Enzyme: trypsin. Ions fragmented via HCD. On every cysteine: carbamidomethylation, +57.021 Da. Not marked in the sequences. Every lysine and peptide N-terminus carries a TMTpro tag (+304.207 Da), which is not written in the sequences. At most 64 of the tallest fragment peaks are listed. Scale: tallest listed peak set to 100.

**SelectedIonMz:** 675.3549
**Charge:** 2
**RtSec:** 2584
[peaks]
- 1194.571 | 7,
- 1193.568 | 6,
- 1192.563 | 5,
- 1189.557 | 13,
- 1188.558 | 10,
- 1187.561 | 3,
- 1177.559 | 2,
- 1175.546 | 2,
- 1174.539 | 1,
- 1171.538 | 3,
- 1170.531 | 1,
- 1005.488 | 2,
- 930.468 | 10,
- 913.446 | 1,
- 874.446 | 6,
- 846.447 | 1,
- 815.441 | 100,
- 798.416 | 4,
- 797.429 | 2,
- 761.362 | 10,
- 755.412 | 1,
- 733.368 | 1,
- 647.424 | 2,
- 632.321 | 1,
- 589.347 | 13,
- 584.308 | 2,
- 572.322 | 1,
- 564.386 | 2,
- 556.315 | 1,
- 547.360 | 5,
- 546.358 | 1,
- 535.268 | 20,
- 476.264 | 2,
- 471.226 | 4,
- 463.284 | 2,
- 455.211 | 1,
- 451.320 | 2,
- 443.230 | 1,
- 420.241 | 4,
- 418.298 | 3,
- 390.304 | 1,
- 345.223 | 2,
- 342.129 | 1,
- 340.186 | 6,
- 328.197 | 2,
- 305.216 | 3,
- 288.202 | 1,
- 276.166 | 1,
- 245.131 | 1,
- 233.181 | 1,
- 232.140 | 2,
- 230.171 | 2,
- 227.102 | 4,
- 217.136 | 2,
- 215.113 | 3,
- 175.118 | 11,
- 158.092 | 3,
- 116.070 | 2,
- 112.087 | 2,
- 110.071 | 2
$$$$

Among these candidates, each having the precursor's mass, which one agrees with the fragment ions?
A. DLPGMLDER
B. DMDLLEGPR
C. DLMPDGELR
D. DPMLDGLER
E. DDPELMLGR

DDPELMLGR, option E.

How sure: 99%
Assigned peaks: 175.12 (y1+), 232.14 (y2+), 345.22 (y3+), 476.26 (y4+), 589.35 (y5+), 815.44 (y7+), 930.47 (y8+), 420.24 (b1+), 535.27 (b2+), 632.32 (b3+), 761.36 (b4+), 874.45 (b5+), 1005.49 (b6+), 158.09 (y1-NH3+), 215.11 (y2-NH3+), 328.20 (y3-NH3+), 572.32 (y5-NH3+), 797.43 (y7-H2O+), 798.42 (y7-NH3+), 913.45 (y8-NH3+), 733.37 (a4+), 846.45 (a5+), 217.14 (int LM-CO), 227.10 (int PE), 245.13 (int LM), 340.19 (int PEL), 342.13 (int DPE), 455.21 (int DPEL), 471.23 (int PELM), 584.31 (int PELML), 112.09 (R-NH3 immonium), 305.22 (tag ion)